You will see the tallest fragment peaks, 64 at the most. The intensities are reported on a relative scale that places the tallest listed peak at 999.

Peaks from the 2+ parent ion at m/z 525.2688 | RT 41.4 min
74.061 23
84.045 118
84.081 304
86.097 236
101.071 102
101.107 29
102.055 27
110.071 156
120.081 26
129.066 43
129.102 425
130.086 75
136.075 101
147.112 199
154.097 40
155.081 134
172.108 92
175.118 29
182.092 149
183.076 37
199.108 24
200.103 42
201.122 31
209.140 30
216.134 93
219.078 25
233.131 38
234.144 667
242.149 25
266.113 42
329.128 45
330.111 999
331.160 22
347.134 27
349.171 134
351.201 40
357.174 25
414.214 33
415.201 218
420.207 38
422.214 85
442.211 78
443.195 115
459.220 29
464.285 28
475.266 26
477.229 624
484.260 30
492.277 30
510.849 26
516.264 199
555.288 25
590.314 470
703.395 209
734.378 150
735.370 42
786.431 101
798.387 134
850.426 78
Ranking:
1. QAM[+15.9949]ILGADSK: 99%
Formula: C43H76N12O16S; Error: +0.7 ppm; Bonds covered: 8 of 9; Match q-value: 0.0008; Observed mass: 1048.523 Da; Residues the ladder does not order: Q1-A2
Fragment assignments:
  84.045 imm(Q-NH3)
  84.081 imm(K-NH3)
  86.097 imm(L/I)
  101.071 a1
  101.107 imm(K)
  129.066 internal GA
  129.102 y1-H2O
  130.086 y1-NH3
  147.112 y1
  172.108 a2
  182.092 b2-H2O
  183.076 b2-NH3
  200.103 b2
  216.134 y2-H2O
  219.078 internal AM[+15.9949]
  234.144 y2
  242.149 internal LGA
  329.128 b3-H2O
  330.111 b3-NH3
  331.160 y3-H2O
  347.134 b3
  349.171 y3
  357.174 internal LGAD
  420.207 y4
  442.211 b4-H2O
  443.195 b4-NH3
  459.220 y5-H2O
  477.229 y5
  516.264 p-H2O^2
  590.314 y6
  703.395 y7
  786.431 y8-CH4SO
  798.387 b8-H2O
  850.426 y8

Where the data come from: Proteins were subjected to digestion with trypsin. Instrument | Q Exactive Plus.